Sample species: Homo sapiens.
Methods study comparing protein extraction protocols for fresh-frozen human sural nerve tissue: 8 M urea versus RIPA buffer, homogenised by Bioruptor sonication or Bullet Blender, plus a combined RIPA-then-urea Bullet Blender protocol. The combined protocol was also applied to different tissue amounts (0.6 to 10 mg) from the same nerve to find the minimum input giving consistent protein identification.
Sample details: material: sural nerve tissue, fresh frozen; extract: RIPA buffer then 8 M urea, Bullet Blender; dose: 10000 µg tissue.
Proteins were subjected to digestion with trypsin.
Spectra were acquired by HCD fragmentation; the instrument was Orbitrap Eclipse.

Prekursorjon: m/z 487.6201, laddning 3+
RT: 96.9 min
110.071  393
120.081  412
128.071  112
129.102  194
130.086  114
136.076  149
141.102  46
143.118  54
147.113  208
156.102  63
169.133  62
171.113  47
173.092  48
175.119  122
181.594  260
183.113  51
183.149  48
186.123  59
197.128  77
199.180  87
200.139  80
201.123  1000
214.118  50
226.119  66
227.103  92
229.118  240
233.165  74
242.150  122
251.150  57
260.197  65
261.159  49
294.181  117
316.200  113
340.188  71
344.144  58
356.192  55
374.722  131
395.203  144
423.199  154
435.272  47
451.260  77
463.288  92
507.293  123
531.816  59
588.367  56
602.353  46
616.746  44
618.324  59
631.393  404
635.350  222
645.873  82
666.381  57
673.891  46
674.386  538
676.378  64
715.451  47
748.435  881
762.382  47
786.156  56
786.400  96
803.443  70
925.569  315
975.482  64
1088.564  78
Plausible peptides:
  IGDLHPQ(deam)IVNLLK [65%]
  IGDLHPQIVN(deam)LLK [30%]
Protein match: Collagen alpha-3(VI) chain (COL6A3, P12111) | Position in protein: 1002-1014
Assignments for the first candidate: imm(H) (110.071), y1-H2O (129.102), y1-NH3 (130.086), a2 (143.118), y1 (147.113), b2 (171.113), y2 (260.197), int(PQ(deam)I) (340.188), int(GDLH) (423.199), y8++ (463.288), y9++ (531.816), y10++ (588.367), y11++ (645.873), int(PQ(deam)IVNL) (666.381), y12++ (674.386), b7 (762.382), y8 (925.569), b10 (1088.564)